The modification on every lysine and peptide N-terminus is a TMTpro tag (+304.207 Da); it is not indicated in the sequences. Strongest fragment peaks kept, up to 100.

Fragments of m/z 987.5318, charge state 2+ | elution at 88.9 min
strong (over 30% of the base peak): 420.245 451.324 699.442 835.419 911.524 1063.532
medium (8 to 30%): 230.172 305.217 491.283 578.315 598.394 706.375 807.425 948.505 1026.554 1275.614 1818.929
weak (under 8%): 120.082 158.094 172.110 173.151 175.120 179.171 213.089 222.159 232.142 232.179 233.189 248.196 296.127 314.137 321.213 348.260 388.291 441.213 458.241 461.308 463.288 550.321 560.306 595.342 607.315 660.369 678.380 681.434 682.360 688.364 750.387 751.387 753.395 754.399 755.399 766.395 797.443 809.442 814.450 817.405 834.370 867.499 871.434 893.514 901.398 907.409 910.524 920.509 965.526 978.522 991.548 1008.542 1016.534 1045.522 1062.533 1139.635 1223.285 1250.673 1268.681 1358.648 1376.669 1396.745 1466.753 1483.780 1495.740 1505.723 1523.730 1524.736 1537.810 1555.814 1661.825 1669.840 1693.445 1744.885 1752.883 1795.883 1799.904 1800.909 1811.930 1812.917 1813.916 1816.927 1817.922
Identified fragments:
451.324 → y1
598.394 → y2
699.442 → y3
911.524 → y5
1026.554 → y6
1139.635 → y7
1268.681 → y8
1396.745 → y9
1483.780 → y10
420.245 → b1
491.283 → b2
578.315 → b3
706.375 → b4
835.419 → b5
948.505 → b6
1063.532 → b7
1275.614 → b9
1376.669 → b10
1523.730 → b11
681.434 → y3-H2O
797.443 → y4-NH3
893.514 → y5-H2O
1008.542 → y6-H2O
1250.673 → y8-H2O
1466.753 → y10-NH3
560.306 → b3-H2O
688.364 → b4-H2O
817.405 → b5-H2O
1045.522 → b7-H2O
1358.648 → b10-H2O
1505.723 → b11-H2O
463.288 → a2
550.321 → a3
678.380 → a4
807.425 → a5
920.509 → a6
1495.740 → a11
978.522 → prec-H2O++
213.089 → internal DP
296.127 → internal PDT-H2O
314.137 → internal PDT
120.082 → imm(F)
305.217 → whole tag
1524.736 → b11 13C
Best hit: DASQELDPDTFK
How sure: 99%
Alternatives: n/a
PTMs: only the fixed ones
Elemental formula: C74[13C]14H138N16[15N]4O30
Share of listed intensity explained: 76%
Taxon: Mus musculus
Order taken from the database: P8-D9

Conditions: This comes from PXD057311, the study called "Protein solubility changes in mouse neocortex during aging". Sample source (organism): Mus musculus. Cleaved with trypsin. For these measurements the instrument was Orbitrap Exploris 480 and fragmentation was done by HCD.